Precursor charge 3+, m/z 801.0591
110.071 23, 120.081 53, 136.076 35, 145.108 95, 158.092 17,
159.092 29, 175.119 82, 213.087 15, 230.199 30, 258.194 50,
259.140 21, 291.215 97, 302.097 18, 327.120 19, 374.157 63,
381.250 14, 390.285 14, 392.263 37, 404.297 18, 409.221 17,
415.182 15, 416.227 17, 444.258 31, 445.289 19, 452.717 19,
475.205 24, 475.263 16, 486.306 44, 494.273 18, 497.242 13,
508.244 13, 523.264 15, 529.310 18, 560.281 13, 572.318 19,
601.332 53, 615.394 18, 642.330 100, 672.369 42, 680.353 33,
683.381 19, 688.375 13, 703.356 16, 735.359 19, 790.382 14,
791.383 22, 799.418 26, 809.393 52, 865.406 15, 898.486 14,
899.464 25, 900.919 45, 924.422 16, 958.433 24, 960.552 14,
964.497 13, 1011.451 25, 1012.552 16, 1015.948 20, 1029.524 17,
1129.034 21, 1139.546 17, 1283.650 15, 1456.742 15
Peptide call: [+144.1021]-LLDDAMEADK[+144.1021]SDEWFATR
Est. probability: 0.99
Modifications: an iTRAQ 4-plex tag on the N-terminus and an iTRAQ 4-plex tag on K10
Molecular formula: C99[13C]6H161N25[15N]2O35S
Calculated mass: 2400.1511 Da
Precursor mass error: +1.8 ppm
Bond coverage: 13 of 17
Species: Mus musculus
Fragment assignments: 120.081 is immonium F | 145.108 is cleaved tag | 158.092 is y1-17 | 159.092 is immonium W | 175.119 is y1 | 230.199 is a1 | 258.194 is b1 | 259.140 is y2-17 | 302.097 is int(DDA) | 415.182 is int(LDDA) | 475.263 is int(DK[+144.1021]S) | 486.306 is b3 | 494.273 is y4 | 601.332 is b4 | 642.330 is y9(2+) | 672.369 is b5 | 680.353 is y5 | 735.359 is y11(2+) | 791.383 is y6-18 | 809.393 is y6 | 865.406 is y13(2+) | 900.919 is y14(2+) | 924.422 is y7 | 958.433 is y15(2+) | 1011.451 is y8 | 1015.948 is y16(2+) | 1283.650 is y9

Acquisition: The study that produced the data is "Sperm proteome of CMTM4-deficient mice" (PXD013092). The sample material stems from Mus musculus. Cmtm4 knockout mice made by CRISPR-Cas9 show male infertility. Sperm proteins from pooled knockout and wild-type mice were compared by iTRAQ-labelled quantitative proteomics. Recorded for this sample: material: sperm; itraq mix: Cmtm4 knockout and wild type. The proteins underwent trypsin digestion. The instrument used was Q Exactive.